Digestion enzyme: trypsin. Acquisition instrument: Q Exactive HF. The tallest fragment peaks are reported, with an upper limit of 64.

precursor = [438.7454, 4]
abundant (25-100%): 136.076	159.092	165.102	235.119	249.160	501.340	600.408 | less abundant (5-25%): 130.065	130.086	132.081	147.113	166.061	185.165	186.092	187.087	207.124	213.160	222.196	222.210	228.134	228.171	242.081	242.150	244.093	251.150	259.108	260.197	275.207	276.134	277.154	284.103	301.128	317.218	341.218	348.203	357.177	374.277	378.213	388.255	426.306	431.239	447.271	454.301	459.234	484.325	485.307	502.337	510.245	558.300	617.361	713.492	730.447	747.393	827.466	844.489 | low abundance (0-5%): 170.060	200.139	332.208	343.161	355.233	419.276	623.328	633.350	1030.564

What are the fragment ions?
147.113 [y1], 275.207 [y2], 374.277 [y3], 502.337 [y4], 617.361 [y5], 730.447 [y6], 844.489 [y7], 1030.564 [y8], 276.134 [b2], 510.245 [b4], 623.328 [b5], 130.086 [y1-NH3], 484.325 [y4-H2O], 485.307 [y4-NH3], 827.466 [y7-NH3], 259.108 [b2-NH3], 343.161 [internal NLD], 348.203 [internal PHL], 357.177 [internal LDQ], 447.271 [internal PHLV], 633.350 [internal PHLVW], 747.393 [internal PHLVWN], 159.092 [imm W]

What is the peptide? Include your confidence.
FQPHLVWNLDQVKK
Confidence: 99%

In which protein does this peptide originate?
Sulfurtransferase (KK1_036744, A0A151RH20), residues 186 to 199.

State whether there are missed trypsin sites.
1 (after K13).

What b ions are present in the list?
b2, b4 and b5.